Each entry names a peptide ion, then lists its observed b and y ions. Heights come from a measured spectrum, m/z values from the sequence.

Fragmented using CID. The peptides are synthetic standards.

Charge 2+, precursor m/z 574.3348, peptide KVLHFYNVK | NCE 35
mz:228.171 int:7 b2+
mz:239.660 int:1 b4++
mz:246.181 int:6 y2+
mz:313.195 int:5 b5++
mz:341.255 int:16 b3+
mz:360.224 int:10 y3+
mz:394.726 int:2 b6++
mz:404.211 int:41 y6++
mz:451.748 int:12 b7++
mz:460.753 int:57 y7++
mz:478.314 int:41 b4+
mz:501.282 int:29 b8++
mz:510.287 int:98 y8++
mz:523.287 int:32 y4+
mz:625.382 int:18 b5+
mz:670.356 int:69 y5+
mz:788.445 int:12 b6+
mz:807.415 int:79 y6+
mz:902.488 int:19 b7+
mz:920.499 int:100 y7+
mz:1001.557 int:51 b8+
mz:1019.567 int:42 y8+

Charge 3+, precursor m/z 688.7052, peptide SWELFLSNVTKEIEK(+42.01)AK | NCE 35
mz:274.119 int:11 b2+
mz:388.255 int:1 y3+
mz:403.161 int:6 b3+
mz:444.263 int:2 y7++
mz:494.787 int:1 y8++
mz:516.245 int:4 b4+
mz:517.298 int:10 y4+
mz:601.343 int:3 y10++
mz:630.382 int:3 y5+
mz:644.859 int:7 y11++
mz:663.314 int:3 b5+
mz:701.401 int:7 y12++
mz:717.867 int:9 b12++
mz:759.425 int:3 y6+
mz:774.935 int:19 y13++
mz:776.398 int:3 b6+
mz:831.477 int:16 y14++
mz:863.430 int:1 b7+
mz:887.520 int:3 y7+
mz:895.999 int:100 y15++
mz:923.983 int:2 b15++
mz:959.501 int:2 b16++
mz:1434.726 int:1 b12+

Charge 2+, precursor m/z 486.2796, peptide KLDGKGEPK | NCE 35
mz:147.113 int:14 y1+
mz:215.618 int:3 y4++
mz:242.186 int:13 b2+
mz:244.166 int:8 y2+
mz:271.668 int:2 b5++
mz:300.179 int:3 b6++
mz:357.213 int:61 b3+
mz:364.701 int:3 b7++
mz:365.690 int:3 y7++
mz:373.208 int:13 y3+
mz:413.227 int:8 b8++
mz:414.235 int:16 b4+
mz:422.232 int:7 y8++
mz:430.230 int:10 y4+
mz:542.330 int:1 b5+
mz:558.325 int:7 y5+
mz:599.351 int:7 b6+
mz:615.346 int:100 y6+
mz:728.394 int:7 b7+
mz:730.373 int:10 y7+
mz:825.446 int:45 b8+
mz:843.457 int:14 y8+

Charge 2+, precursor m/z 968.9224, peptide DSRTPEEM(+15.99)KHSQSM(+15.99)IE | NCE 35
mz:359.167 int:3 b3+
mz:460.215 int:5 b4+
mz:623.271 int:1 y5+
mz:686.310 int:6 b6+
mz:710.303 int:2 y6+
mz:721.820 int:1 b12++
mz:739.319 int:1 y12++
mz:765.336 int:3 b13++
mz:789.842 int:2 y13++
mz:815.353 int:15 b7+
mz:838.854 int:10 b14++
mz:847.361 int:47 y7+
mz:867.893 int:7 y14++
mz:895.396 int:42 b15++
mz:911.409 int:100 y15++
mz:975.456 int:2 y8+
mz:1090.483 int:31 b9+
mz:1122.492 int:6 y9+
mz:1227.542 int:14 b10+
mz:1251.534 int:5 y10+
mz:1314.574 int:3 b11+
mz:1442.633 int:2 b12+
mz:1477.630 int:5 y12+
mz:1578.677 int:3 y13+

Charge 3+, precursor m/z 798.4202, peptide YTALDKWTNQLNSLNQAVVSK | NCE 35
mz:234.145 int:7 y2+
mz:265.118 int:4 b2+
mz:316.192 int:1 y6++
mz:333.213 int:34 y3+
mz:336.155 int:3 b3+
mz:373.214 int:3 y7++
mz:429.756 int:5 y8++
mz:432.282 int:15 y4+
mz:449.239 int:8 b4+
mz:473.272 int:5 y9++
mz:490.248 int:4 b8++
mz:503.319 int:18 y5+
mz:530.293 int:15 y10++
mz:547.269 int:7 b9++
mz:564.266 int:18 b5+
mz:586.835 int:9 y11++
mz:611.299 int:26 b10++
mz:631.377 int:19 y6+
mz:650.865 int:27 y12++
mz:667.841 int:38 b11++
mz:692.361 int:18 b6+
mz:707.886 int:18 y13++
mz:724.862 int:34 b12++
mz:745.420 int:74 y7+
mz:758.410 int:15 y14++
mz:768.378 int:47 b13++
mz:824.920 int:34 b14++
mz:851.450 int:9 y15++
mz:858.504 int:43 y8+
mz:878.441 int:14 b7+
mz:881.942 int:14 b15++
mz:915.497 int:20 y16++
mz:945.536 int:70 y9+
mz:973.010 int:41 y17++
mz:979.488 int:22 b8+
mz:981.489 int:35 b17++
mz:1029.553 int:30 y18++
mz:1031.024 int:46 b18++
mz:1059.579 int:100 y10+
mz:1065.071 int:34 y19++
mz:1080.558 int:81 b19++
mz:1093.531 int:15 b9+
mz:1115.595 int:18 y20++
mz:1124.074 int:20 b20++
mz:1172.663 int:15 y11+
mz:1221.590 int:15 b10+
mz:1300.722 int:4 y12+
mz:1334.674 int:14 b11+
mz:1448.717 int:8 b12+